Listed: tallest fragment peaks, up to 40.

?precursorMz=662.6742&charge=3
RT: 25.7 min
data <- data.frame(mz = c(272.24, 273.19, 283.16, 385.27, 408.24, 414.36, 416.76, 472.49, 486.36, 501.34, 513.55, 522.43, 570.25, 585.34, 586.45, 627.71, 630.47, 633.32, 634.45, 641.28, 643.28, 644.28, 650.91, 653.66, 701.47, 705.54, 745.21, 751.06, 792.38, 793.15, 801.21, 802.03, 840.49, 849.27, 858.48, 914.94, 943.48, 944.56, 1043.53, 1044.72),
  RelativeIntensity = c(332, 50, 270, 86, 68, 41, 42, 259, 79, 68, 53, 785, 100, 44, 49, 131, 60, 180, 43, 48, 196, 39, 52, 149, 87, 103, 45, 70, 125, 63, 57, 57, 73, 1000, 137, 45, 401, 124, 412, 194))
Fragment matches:
y2 +PR	272.24
y3 +I	385.27
y4 +T	486.36
y5 +V	585.34
y9	1043.53
y9²⁺	522.43
y10²⁺ +Q	586.45
b2 +(+229.16)-AL	414.36
b3 +S	501.34
b7	943.48
b7²⁺	472.49
b11²⁺	701.47
b12²⁺ +V	751.06
b4-H2O	643.28
b13-H2O²⁺	792.38
b14-H2O²⁺	849.27
a4	633.32
b4-H2O 13C	644.28
b7 13C	944.56
y9 13C	1044.72
Potential peptides: {"(+229.16)-ALSC(+57.02)PGQPSNC(+57.02)VTIPR": 0.99}
Mods: a TMT 6/10/11-plex tag on the N-terminus, carbamidomethylation on C4 and carbamidomethylation on C11; Calculated mass: 1985.0026 Da; Error: -0.9 ppm; Share of listed intensity explained: 73%; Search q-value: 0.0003; Protein match: Mothers against decapentaplegic homolog 1 (SMAD1, Q15797); Position in protein: 54-69; Precursor neutral mass: 1985.001 Da; Residues the ladder does not order: A1-L2, C4-G6, P8-C11, P15-R16

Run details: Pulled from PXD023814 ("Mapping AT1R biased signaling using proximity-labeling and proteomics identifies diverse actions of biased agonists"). Species: Homo sapiens. Recorded for this sample: material: cells (streptavidin-enriched proximity-labeled proteins); genotype: doxycycline-inducible AT1R-APEX overexpression; extract: biotin-streptavidin enrichment; method: TMT multiplexed labeling, Orbitrap. Enzymatic digestion was performed using trypsin. Spectra were acquired by CID fragmentation. Fragment m/z values are accurate only to about 0.5.